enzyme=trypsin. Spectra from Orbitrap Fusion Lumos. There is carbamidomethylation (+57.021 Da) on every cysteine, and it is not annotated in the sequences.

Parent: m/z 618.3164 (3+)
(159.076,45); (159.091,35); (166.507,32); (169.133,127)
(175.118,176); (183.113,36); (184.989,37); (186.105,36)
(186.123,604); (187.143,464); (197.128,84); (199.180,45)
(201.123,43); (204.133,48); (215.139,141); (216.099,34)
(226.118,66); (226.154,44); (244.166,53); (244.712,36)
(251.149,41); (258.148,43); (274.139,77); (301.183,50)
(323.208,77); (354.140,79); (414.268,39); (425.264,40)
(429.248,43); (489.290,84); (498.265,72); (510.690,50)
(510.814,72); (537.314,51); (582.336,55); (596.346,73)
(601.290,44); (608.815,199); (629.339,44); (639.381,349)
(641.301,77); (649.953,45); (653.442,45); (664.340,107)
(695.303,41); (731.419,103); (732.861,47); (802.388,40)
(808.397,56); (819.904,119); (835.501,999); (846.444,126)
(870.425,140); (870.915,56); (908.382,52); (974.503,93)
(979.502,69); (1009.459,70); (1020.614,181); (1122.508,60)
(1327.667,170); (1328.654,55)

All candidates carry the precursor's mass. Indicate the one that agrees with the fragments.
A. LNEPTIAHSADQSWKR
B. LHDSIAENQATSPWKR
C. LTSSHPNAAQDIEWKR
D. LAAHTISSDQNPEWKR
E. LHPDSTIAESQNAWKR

C.

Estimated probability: 99%
Ions assigned:
y1 +R: 175.118
y3 +WK: 489.290
y5 +IE: 731.419
y6 +D: 846.444
y7 +Q: 974.503
y11: 1327.667
y11++: 664.340
y12++ +H: 732.861
y14++ +SS: 819.904
y15++ +T: 870.425
b2 +LT: 215.139
b8: 808.397
b11 +AQD: 1122.508
b2-H2O: 197.128
a2: 187.143
imm W: 159.091